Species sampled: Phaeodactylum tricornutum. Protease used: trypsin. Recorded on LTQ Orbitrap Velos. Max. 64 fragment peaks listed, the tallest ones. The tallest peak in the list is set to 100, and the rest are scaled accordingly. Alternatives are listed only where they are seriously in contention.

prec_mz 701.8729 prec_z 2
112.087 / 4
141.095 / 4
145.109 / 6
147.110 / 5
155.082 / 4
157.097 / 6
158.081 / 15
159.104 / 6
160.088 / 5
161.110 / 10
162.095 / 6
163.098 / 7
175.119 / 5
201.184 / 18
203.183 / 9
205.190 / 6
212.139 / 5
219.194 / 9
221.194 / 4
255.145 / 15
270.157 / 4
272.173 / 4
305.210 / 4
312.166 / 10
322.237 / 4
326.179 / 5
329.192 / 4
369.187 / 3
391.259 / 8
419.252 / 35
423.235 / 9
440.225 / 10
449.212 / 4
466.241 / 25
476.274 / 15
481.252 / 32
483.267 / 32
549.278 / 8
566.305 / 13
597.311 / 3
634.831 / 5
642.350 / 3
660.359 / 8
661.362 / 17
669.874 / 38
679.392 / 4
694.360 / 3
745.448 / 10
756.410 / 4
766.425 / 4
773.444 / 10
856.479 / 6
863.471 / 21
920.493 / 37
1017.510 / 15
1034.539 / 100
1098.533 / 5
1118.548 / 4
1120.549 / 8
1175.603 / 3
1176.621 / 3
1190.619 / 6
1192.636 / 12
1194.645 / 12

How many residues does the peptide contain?
Peptide length = 11 residues.

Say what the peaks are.
* 669.874 = precursor-CH4SO++
* 920.493 = b6
* 419.252 = b1
* 483.267 = y5
* 466.241 = y5-NH3
* 863.471 = y9-CH4SO
* 255.145 = y2-NH3
* 476.274 = b2
* 566.305 = y6-CH4SO
* 312.166 = y3-NH3
* 773.444 = b5
* 745.448 = a5
* 660.359 = b4
* 391.259 = a1
* 856.479 = b6-CH4SO
* 175.119 = y1
* 272.173 = y2
* 305.210 = whole tag
* 329.192 = y3
* 112.087 = Imm-R-NH3
* 756.410 = b5-NH3
* 642.350 = b4-H2O
* 369.187 = y4-NH3

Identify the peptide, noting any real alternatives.
[+304.2054]-NGPSLM[+15.9949]PGGPR
P(correct): 0.99